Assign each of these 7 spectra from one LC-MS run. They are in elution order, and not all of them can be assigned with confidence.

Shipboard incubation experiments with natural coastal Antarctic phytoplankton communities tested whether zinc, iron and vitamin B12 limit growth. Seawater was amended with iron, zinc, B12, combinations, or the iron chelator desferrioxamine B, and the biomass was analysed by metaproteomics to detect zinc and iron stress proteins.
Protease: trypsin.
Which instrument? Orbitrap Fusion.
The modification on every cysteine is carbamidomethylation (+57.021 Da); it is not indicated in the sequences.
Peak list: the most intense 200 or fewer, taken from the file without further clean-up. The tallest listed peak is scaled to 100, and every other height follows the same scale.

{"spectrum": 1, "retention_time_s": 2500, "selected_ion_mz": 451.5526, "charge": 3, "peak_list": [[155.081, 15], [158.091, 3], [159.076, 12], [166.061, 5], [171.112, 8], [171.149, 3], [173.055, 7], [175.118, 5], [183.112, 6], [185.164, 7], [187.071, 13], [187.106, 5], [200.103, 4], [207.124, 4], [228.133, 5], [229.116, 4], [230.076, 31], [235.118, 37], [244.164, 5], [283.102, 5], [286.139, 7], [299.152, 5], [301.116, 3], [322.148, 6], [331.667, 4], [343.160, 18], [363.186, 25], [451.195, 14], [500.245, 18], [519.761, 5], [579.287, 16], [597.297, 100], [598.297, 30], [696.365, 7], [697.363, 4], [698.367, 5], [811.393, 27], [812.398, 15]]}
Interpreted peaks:
363.186	y3+
500.245	y4+
597.297	y5+
299.152	y5++
696.365	y6+
811.393	y7+
519.761	y10++
200.103	b3+
579.287	y5-H2O+
159.076	int. AD-CO
171.112	int. GL
173.055	int. DG
187.071	int. AD
207.124	int. PH-CO
228.133	int. GGL
229.116	int. LD
230.076	int. DGG
235.118	int. PH
286.139	int. GLD
322.148	int. PHS
343.160	int. DGGL
451.195	int. PHSE
598.297	y5+ isotope
697.363	y6+ isotope
812.398	y7+ isotope
Best match: GAADGGLDVPHSEK
Probability: 75%
Not ruled out: something unlisted, 25%
Precursor neutral mass: 1351.636 Da

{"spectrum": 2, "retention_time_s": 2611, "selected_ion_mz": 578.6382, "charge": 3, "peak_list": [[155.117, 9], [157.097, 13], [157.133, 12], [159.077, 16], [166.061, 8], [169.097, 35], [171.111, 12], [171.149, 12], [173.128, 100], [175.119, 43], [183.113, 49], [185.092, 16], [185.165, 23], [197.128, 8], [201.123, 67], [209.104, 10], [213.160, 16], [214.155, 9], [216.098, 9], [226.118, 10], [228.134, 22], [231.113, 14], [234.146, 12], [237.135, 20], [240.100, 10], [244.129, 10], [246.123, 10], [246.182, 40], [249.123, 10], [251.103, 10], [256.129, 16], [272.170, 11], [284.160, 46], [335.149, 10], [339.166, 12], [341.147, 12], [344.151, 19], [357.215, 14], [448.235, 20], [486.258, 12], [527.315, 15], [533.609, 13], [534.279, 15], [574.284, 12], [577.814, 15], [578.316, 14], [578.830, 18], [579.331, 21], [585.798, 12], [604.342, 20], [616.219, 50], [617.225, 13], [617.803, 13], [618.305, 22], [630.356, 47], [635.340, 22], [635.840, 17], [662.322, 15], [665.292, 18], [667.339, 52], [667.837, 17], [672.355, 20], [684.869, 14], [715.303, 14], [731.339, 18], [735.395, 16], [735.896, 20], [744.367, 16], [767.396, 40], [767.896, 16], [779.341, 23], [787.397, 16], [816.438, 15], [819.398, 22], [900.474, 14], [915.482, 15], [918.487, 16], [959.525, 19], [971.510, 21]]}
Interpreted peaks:
246.182	y2+
672.355	y6+
819.398	y7+
617.803	y11++
667.339	y12++
767.396	y14++
201.123	b2+
357.215	y3-H2O+
486.258	y4-H2O+
635.340	y12-CH4SO++
735.395	y14-CH4SO++
183.113	b2-H2O+
284.160	b3-H2O+
173.128	a2+
635.840	y12-CH4SO++ isotope
667.837	y12++ isotope
735.896	y14-CH4SO++ isotope
767.896	y14++ isotope
Best match: VTTVVAKSD[+14.0157]M[+15.9949]PAEEVK
Probability: 25%
Not ruled out: VTTVVAK[+14.0157]SDM[+15.9949]PAEEVK, 10%; something unlisted, 65%
The site of the modification is ambiguous.
Precursor neutral mass: 1732.893 Da

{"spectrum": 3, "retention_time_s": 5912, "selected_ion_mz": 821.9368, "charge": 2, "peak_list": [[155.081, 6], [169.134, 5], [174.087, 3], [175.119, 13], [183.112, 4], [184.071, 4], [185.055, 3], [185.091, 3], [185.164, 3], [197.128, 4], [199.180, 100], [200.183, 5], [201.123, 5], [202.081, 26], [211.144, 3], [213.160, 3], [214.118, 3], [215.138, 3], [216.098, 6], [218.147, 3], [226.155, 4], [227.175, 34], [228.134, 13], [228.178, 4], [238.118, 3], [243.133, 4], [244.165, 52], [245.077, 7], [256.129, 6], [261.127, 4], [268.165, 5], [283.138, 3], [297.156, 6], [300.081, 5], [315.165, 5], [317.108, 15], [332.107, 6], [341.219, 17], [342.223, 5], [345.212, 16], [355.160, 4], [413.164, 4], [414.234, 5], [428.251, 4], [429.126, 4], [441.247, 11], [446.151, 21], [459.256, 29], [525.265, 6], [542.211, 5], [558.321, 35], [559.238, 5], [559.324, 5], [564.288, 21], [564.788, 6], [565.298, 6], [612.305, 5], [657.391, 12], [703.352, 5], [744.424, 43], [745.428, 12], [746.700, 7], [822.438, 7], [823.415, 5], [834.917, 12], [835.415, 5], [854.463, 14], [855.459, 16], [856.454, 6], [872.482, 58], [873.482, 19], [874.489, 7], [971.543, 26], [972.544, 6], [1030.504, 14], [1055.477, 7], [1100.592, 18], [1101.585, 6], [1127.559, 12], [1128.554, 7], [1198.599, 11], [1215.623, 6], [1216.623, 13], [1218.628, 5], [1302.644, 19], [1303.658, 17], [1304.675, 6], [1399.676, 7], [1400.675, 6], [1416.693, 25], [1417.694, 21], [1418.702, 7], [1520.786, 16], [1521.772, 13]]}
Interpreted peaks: no assignments
Best match: no reliable match
Precursor neutral mass: 1641.859 Da

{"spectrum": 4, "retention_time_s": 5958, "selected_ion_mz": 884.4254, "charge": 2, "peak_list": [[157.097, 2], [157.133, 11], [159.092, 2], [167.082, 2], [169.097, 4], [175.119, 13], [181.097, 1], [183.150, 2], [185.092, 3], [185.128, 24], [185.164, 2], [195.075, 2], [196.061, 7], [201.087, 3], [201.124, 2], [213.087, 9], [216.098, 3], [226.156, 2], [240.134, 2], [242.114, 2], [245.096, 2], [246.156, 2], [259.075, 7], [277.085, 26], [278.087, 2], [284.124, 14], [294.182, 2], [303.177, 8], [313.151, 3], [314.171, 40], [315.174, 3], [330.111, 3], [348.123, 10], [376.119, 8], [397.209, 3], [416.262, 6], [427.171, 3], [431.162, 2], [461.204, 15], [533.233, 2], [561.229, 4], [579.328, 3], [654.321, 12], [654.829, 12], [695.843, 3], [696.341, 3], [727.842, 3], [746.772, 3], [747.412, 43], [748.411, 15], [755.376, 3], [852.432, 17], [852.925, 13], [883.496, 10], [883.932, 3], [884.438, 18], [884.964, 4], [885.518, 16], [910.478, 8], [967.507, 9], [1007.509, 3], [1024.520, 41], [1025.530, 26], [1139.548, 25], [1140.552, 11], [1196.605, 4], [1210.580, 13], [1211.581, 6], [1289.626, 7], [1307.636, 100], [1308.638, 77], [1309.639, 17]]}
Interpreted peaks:
175.119	y1+
246.156	y2+
303.177	y3+
416.262	y4+
579.328	y5+
747.412	y7+
910.478	y8+
967.507	y9+
1024.520	y10+
1139.548	y11+
1210.580	y12+
1307.636	y13+
654.321	y13++
727.842	y14++
185.128	b2+
314.171	b3+
461.204	b4+
1289.626	y13-H2O+
695.843	y14-CH4SO++
397.209	b4-CH4SO+
157.133	a2+
169.097	int. PA
201.087	int. AE
245.096	int. M[+15.9949]P
259.075	int. EM[+15.9949]-H2O
277.085	int. EM[+15.9949]
284.124	int. PAD
330.111	int. AEM[+15.9949]-H2O
348.123	int. AEM[+15.9949]
431.162	int. M[+15.9949]PAD
561.229	int. PADGGY
278.087	int. EM[+15.9949] isotope
315.174	b3+ isotope
654.829	y13++ isotope
696.341	y14-CH4SO++ isotope
748.411	y7+ isotope
1025.530	y10+ isotope
1140.552	y11+ isotope
1211.581	y12+ isotope
1308.638	y13+ isotope
1309.639	y13+ 2nd isotope
Best match: LAEM[+15.9949]PADGGYPAYLGAR
Probability: 75%
Not ruled out: something unlisted, 25%
Precursor neutral mass: 1766.836 Da

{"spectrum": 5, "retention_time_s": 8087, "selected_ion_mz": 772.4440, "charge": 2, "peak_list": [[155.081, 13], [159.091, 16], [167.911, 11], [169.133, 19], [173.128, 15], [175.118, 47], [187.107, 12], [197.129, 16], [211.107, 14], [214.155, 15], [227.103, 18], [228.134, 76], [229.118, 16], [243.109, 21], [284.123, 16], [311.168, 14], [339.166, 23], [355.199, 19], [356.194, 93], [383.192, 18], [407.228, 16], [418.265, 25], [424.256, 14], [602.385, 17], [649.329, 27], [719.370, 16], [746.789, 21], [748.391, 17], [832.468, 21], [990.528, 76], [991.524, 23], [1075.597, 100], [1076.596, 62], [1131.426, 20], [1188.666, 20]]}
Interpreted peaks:
418.265	y4+
602.385	y6+
832.468	y8+
1075.597	y11+
228.134	b2+
356.194	b3+
211.107	b2-NH3+
339.166	b3-NH3+
187.107	int. SV
243.109	int. NQ
1076.596	y11+ isotope
Best match: LNQIGSVTEAITAVK
Probability: 90%
Mods: none
Theoretical neutral mass: 1542.8617 Da
Precursor error: +7.6 ppm
Bond coverage: 6 of 14
Precursor neutral mass: 1542.873 Da

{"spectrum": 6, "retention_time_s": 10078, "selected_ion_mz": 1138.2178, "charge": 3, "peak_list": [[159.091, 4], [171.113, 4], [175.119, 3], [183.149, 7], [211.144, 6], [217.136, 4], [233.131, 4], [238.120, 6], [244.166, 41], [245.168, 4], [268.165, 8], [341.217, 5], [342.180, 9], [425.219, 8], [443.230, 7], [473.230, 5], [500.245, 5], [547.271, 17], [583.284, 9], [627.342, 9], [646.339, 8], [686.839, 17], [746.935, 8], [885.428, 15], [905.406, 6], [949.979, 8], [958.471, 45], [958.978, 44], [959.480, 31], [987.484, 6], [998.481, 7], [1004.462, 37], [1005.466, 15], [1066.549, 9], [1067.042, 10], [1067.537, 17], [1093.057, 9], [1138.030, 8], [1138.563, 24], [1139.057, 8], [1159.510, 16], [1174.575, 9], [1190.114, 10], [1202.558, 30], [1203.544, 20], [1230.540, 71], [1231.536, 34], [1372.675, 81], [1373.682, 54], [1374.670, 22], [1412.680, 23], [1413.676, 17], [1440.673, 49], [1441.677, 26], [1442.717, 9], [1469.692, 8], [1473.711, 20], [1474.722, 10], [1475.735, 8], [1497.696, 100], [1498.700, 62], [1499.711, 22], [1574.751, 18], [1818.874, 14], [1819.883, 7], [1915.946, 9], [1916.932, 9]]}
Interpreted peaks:
244.166	y2+
547.271	y5+
646.339	y6+
1004.462	y9+
1174.575	y11+
1372.675	y13+
686.839	y13++
1473.711	y14+
1574.751	y15+
1818.874	y17+
1915.946	y18+
958.471	y18++
627.342	b5+
885.428	b7+
500.245	b9++
1159.510	b10+
1230.540	b11+
1440.673	b13+
1497.696	b14+
949.979	y18-NH3++
1412.680	a13+
1469.692	a14+
171.113	int. LG
183.149	int. PL-CO
211.144	int. PL
268.165	int. PLG
342.180	int. PPF
443.230	int. PPFT
159.091	imm. W
245.168	y2+ isotope
958.978	y18++ isotope
959.480	y18++ 2nd isotope
1005.466	y9+ isotope
1231.536	b11+ isotope
1373.682	y13+ isotope
1413.676	a13+ isotope
1441.677	b13+ isotope
1474.722	y14+ isotope
1475.735	y14+ 2nd isotope
1498.700	b14+ isotope
1499.711	b14+ 2nd isotope
1819.883	y17+ isotope
Best match: LRLD[+14.0157]DEEGGCAPLGPPFTTPTGIGWDVSSEPK
Probability: 30%
Not ruled out: LRLDD[+14.0157]EEGGCAPLGPPFTTPTGIGWDVSSEPK, 30%; LR[+14.0157]LDDEEGGCAPLGPPFTTPTGIGWDVSSEPK, 20%; something unlisted, 20%
The site of the modification is ambiguous.
Precursor neutral mass: 3411.632 Da

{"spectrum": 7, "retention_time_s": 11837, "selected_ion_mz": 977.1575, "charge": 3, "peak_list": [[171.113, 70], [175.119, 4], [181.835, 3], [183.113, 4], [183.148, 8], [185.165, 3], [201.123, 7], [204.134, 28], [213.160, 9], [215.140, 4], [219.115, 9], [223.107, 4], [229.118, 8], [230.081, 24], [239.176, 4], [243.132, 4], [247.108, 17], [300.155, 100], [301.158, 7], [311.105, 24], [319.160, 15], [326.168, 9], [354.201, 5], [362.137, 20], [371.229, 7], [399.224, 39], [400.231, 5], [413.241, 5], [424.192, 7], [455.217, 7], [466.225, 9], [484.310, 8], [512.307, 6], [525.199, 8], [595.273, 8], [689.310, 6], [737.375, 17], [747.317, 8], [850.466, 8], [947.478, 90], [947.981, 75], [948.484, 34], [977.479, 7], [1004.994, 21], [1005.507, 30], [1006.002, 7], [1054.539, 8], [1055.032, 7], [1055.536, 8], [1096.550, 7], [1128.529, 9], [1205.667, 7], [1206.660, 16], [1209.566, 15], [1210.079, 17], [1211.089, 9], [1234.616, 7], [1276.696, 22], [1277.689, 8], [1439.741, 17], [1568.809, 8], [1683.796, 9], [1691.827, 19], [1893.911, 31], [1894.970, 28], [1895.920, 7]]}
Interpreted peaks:
204.134	y2+
319.160	y3+
466.225	y4+
595.273	y5+
737.375	y6+
850.466	y7+
1895.920	y16+
1209.566	y20++
171.113	b2+
300.155	b3+
399.224	b4+
512.307	b5+
371.229	a4+
484.310	a5+
326.168	int. IDP
689.310	int. PIDEYA
301.158	b3+ isotope
400.231	b4+ isotope
Best match: GIEVLYMIDPIDEYATQQLK[+14.0157]EFDGK
Probability: 35%
Not ruled out: something unlisted, 65%
Precursor neutral mass: 2928.451 Da